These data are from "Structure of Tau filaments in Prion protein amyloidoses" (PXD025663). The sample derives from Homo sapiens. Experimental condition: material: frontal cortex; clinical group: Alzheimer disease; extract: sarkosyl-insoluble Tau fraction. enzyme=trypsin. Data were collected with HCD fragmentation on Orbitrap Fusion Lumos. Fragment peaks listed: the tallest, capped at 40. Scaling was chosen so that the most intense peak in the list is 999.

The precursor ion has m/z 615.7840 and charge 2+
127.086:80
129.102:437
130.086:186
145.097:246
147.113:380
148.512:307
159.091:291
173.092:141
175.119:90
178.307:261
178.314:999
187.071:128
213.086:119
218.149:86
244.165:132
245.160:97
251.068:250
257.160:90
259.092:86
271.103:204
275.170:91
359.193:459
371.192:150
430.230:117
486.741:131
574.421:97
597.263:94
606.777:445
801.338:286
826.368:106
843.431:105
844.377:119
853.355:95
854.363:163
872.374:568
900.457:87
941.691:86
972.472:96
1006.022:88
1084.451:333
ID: EEEGRAEAPDK
Chance of being right: 99%
Other contenders: none found
Modifications: none
Elemental formula: C49H79N15O22
Theoretical neutral mass: 1229.5524 Da
Precursor error: +0.8 ppm
Share of listed intensity explained: 50%
Bond coverage: 5 of 10
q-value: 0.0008
Protein: Microtubule-associated protein 1A (MAP1A, P78559)
Position in protein: 1917-1927
Protein's organism: Homo sapiens
Precursor neutral mass: 1229.553 Da
Stretches of unproven order: G4-E7, P9-D10
Peaks accounted for: y1-18 (129.102) | y1-17 (130.086) | y1 (147.113) | int EG (187.071) | int PD (213.086) | b2 (259.092) | y3 (359.193) | y4 (430.230) | y9^2+ (486.741) | prec-18^2+ (606.777) | b7 (801.338) | y8 (843.431) | a8 (844.377) | b8-18 (854.363) | b8 (872.374) | y9 (972.472) | b10 (1084.451)